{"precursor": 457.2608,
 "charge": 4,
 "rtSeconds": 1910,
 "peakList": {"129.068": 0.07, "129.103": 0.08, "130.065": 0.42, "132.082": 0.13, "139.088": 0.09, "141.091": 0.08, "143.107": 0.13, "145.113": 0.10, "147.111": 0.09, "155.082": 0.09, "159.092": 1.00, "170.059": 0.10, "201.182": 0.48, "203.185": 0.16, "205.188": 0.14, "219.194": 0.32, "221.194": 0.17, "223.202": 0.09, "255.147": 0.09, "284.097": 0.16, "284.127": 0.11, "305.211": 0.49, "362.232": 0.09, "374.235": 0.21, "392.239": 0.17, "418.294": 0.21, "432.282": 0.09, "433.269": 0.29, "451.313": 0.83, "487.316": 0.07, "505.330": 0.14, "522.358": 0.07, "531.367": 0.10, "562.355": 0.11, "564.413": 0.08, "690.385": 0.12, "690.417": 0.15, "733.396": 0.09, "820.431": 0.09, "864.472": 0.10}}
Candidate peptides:
1) (+304.21)-SLGQWLQEEK(+304.21), 98%
Modified residues: an iTRAQ 8-plex tag on the N-terminus and an iTRAQ 8-plex tag on K10; Elemental formula: C68[13C]14H132N20[15N]2O24; Calculated mass: 1825.0195 Da; Bonds covered: 5 of 9; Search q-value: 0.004; Protein: carbamoyl-phosphate synthase (ammonia) (CPS1, A0ABI7Z2X9); Precursor neutral mass: 1825.014 Da; Order taken from the database: W5-E9
Peak identities: 159.09 is imm. W, 305.21 is whole tag, 392.24 is b1, 451.31 is y1, 487.32 is b2-H2O, 505.33 is b2, 562.36 is b3, 690.42 is b4, 820.43 is y4-NH3

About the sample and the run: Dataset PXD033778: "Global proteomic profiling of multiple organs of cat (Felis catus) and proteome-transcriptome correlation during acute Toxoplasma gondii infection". Biological source: Felis catus. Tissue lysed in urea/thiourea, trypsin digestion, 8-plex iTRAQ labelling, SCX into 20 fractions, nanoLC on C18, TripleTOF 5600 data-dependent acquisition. The sample: time: 7 days post-infection. The proteins underwent trypsin digestion. Which instrument? TripleTOF 5600.